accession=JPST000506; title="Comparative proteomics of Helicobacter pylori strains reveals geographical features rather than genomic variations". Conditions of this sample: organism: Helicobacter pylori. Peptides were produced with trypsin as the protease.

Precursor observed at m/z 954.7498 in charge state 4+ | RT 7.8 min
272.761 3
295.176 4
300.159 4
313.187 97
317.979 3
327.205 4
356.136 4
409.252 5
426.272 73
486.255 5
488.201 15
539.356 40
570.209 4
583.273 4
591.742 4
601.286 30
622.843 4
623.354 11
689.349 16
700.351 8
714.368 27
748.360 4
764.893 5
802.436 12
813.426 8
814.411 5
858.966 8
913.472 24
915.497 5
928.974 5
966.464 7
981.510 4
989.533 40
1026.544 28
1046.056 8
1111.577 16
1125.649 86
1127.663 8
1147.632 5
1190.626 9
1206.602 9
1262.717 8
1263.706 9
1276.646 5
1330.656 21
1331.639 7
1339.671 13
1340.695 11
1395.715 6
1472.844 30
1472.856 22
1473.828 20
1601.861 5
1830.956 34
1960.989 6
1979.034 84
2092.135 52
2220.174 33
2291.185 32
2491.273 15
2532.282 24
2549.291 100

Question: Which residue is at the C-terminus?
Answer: K, lysine.

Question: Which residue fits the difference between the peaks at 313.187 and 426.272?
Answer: Measured gap 113.085 versus residue mass 113.084: a match to leucine or isoleucine (L/I).

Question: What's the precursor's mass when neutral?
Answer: 3814.970 Da, i.e. (m/z − 1.00728) × 4.

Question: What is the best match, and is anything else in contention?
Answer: {"NVVLIDSGDLLQGNSAELFNDEPIHPLILAENDLK": "99%"}

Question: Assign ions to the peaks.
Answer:
295.176  b3-H2O
313.187  b3
409.252  b4-NH3
426.272  b4
539.356  b5
601.286  y5-NH3
622.843  y11-H2O++
623.354  y11-NH3++
689.349  y6
802.436  y7
858.966  y15++
913.472  b9
915.497  y8
989.533  y17++
1026.544  b10
1046.056  y18++
1125.649  y10
1262.717  y11
1330.656  y24-NH3++
1395.715  y25++
1472.844  y13
1601.861  y14
1830.956  y16
1960.989  y17-NH3
2220.174  y19
2291.185  y20
2532.282  y23-NH3
2549.291  y23

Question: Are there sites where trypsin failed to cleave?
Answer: Count: 0.